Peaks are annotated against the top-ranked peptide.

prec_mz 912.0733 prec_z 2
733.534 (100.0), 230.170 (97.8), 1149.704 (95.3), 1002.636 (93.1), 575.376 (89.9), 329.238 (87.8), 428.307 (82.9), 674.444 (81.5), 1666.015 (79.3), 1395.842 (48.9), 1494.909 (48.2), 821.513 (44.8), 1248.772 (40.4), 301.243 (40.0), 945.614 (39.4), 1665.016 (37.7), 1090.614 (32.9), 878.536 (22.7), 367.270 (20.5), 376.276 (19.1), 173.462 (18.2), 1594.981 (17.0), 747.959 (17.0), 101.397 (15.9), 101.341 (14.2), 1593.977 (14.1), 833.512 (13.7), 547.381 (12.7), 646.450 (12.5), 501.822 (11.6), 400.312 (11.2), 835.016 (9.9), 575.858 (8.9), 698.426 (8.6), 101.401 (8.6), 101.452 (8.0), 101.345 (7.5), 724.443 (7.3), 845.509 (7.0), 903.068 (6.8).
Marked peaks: 376.276 [y1]; 733.534 [y2]; 945.614 [y4]; 1002.636 [y5]; 501.822 [y5++]; 1149.704 [y6]; 1248.772 [y7]; 1395.842 [y8]; 698.426 [y8++]; 1494.909 [y9]; 747.959 [y9++]; 329.238 [b1]; 428.307 [b2]; 575.376 [b3]; 674.444 [b4]; 821.513 [b5]; 878.536 [b6]; 1090.614 [b8]; 724.443 [b9++]; 301.243 [a1]; 400.312 [a2]; 547.381 [a3]; 646.450 [a4]; 903.068 [prec-H2O++]; 230.170 [whole tag]
Peptide matches:
  [TMT6plex]-VVFVFGPDK[TMT6plex]K[TMT6plex]: very high
Chemical formula: C80[13C]12H146N15[15N]3O19 | Calculated monoisotopic mass: 1822.1325 Da | Mass error: -0.3 ppm | Intensity explained: 80% | Cleavages seen: 8 of 9 | Observed mass: 1822.132 Da | Order not fixed by the main ion series: P7-D8

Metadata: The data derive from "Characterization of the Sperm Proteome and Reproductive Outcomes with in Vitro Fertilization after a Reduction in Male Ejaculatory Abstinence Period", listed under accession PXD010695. The sample originates from Homo sapiens. The sample: material: sperm from semen; clinical group: normal. Proteolysis was carried out with trypsin. Instrument used: Orbitrap Fusion. Fragmentation used: HCD.